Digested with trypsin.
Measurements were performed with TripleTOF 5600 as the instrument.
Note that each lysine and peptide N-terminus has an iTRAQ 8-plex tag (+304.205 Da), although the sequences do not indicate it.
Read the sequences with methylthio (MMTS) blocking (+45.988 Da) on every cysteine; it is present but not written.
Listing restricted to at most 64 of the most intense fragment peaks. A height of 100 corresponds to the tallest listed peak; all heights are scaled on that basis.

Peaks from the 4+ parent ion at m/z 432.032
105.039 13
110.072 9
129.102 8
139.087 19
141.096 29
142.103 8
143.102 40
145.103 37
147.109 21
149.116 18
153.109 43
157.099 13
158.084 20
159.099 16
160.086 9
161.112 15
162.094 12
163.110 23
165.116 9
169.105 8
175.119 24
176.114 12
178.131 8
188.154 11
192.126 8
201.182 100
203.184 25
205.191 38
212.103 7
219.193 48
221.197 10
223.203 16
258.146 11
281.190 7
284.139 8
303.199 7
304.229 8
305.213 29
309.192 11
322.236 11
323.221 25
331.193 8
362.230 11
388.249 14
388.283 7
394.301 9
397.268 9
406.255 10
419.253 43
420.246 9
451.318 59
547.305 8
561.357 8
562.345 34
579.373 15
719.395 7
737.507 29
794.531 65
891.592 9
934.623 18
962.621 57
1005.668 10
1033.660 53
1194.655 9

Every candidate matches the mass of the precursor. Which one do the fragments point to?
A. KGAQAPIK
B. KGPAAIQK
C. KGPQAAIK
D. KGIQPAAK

Candidate B, KGPAAIQK. Matches among the b and y ions: 3 for A, 7 for B, 4 for C and 3 for D.

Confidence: confident, 99%
Peak identities:
451.32 y1
579.37 y2
737.51 b1
794.53 b2
891.59 b3
962.62 b4
1033.66 b5
562.35 y2-NH3
934.62 a4
1005.67 a5
305.21 tag ion